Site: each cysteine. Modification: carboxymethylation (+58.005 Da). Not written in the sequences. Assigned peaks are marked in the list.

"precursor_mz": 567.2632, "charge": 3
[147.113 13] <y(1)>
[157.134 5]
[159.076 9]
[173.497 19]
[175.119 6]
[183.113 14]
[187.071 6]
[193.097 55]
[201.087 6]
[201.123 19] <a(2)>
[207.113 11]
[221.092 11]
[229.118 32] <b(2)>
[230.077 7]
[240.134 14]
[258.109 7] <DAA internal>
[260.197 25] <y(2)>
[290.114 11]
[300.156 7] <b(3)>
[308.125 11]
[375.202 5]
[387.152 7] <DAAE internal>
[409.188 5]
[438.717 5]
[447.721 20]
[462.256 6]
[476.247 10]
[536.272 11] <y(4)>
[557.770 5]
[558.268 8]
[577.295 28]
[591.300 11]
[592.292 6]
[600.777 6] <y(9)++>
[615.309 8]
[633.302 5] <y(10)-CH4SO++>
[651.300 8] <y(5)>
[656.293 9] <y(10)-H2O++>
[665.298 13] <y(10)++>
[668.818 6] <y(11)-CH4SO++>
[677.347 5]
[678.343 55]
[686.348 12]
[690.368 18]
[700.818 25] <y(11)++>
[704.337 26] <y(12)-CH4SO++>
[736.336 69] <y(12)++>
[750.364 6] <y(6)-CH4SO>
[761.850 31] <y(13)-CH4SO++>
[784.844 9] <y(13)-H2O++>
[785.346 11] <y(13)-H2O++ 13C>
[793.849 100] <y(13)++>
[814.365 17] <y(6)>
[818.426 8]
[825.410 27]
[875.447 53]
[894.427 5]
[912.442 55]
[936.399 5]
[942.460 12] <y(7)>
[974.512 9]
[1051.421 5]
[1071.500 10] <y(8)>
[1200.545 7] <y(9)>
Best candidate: IDAAEEEKYDM(ox)EIK [0.99]
Formula: C72H114N16O29S | Theoretical neutral mass: 1698.7658 Da | Precursor mass error: +1.1 ppm | Cleavages seen: 12 of 13 | Order not fixed by the main ion series: M11-E12
Probably mixed in: GYSFTTTAER (2+, m/z 566.77): 175.119 (y(1)) | 221.092 (b(2)) | 308.125 (b(3)) | 375.202 (y(3)) | 476.247 (y(4)) | 577.295 (y(5)) | 678.343 (y(6)) | 825.410 (y(7)) | 912.442 (y(8))

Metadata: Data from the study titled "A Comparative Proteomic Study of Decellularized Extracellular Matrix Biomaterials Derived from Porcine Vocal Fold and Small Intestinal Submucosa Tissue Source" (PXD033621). Sample origin: Sus scrofa. Recorded for this sample: material: vocal fold; treatment: native (not decellularized). The protease here was trypsin. The peptides were measured on Orbitrap Fusion.